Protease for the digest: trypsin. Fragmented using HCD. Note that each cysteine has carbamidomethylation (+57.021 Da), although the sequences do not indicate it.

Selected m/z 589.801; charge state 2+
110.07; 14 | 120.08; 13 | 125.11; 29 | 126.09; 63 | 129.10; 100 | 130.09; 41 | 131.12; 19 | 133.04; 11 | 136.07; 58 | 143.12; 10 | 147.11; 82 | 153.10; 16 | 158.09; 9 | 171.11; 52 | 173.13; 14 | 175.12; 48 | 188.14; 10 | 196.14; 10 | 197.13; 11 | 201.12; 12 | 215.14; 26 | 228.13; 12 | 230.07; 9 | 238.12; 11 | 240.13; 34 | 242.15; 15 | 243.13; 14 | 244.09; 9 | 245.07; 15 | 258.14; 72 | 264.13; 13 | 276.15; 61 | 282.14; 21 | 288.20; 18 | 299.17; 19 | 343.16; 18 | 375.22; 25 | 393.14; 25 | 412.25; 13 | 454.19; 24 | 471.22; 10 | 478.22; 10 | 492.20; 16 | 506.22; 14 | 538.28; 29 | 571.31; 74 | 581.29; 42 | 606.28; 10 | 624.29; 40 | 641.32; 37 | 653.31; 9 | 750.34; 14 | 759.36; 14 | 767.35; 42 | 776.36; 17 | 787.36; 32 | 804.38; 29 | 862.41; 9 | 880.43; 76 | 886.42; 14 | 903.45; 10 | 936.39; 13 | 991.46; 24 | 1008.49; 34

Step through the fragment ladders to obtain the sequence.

The 2+ precursor ion, m/z 589.801, has neutral mass 1177.587 Da.

With water plus a proton (19.018) as the starting point, the y ladder from the C-terminus reads:
y1 147.11: +128.09 = K
y2 276.15: +129.04 = E
y3 375.22: +99.07 = V
y4 538.28: +163.06 = Y
y5 653.31: +115.03 = D
y6 767.35: +114.04 = N
y7 880.43: +113.08 = L/I
y8 1008.49: +128.06 = Q
The whole peptide (MH+) lies 170.10 above the last y ion, matching a gap, perhaps A + V, or G + L/I

b ions: N-terminus first, starting mass one proton (1.007):
b 171.11: +170.10 = a gap, perhaps A + V, or G + L/I
b 299.17: +128.06 = Q
b 412.25: +113.08 = L/I
b 641.32: +229.07 = a gap, perhaps D + N
b 804.38: +163.06 = Y
b 903.45: +99.07 = V
From: last b ion; to: whole peptide (MH+ - H2O); difference: 257.13 = a gap, perhaps A + W, or E + K, or R + T

Together the steps give [170.10 Da]QLNDYVEK, with each open stretch written as its mass. L stands for leucine or isoleucine, which have the same mass.

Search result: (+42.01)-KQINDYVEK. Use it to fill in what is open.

(+42.01)-K weighs 170.106, for the gap of 170.10.
Whole peptide: calculated 1177.598 Da, measured 1177.587.

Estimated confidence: 0.99
Labelled peaks: 129.10 (y1-H2O), 147.11 (y1), 880.43 (y7), 258.14 (y2-H2O), 276.15 (y2), 136.07 (imm Y), 171.11 (b1), 581.29 (parent-NH3^2), 767.35 (y6), 130.09 (y1-NH3), 624.29 (b5-NH3), 641.32 (b5), 1008.49 (y8), 787.36 (b6-NH3), 804.38 (b6), 538.28 (y4), 393.14 (int NDY), 375.22 (y3), 991.46 (y8-NH3), 282.14 (b2-NH3), 299.17 (b2), 343.16 (int IND), 492.20 (int NDYV), 242.15 (int QI), 886.42 (b7-NH3), 506.22 (int INDY), 412.25 (b3), 228.13 (int IN), 903.45 (b7), 143.12 (a1), 471.22 (int QIND), 653.31 (y5), 230.07 (int ND)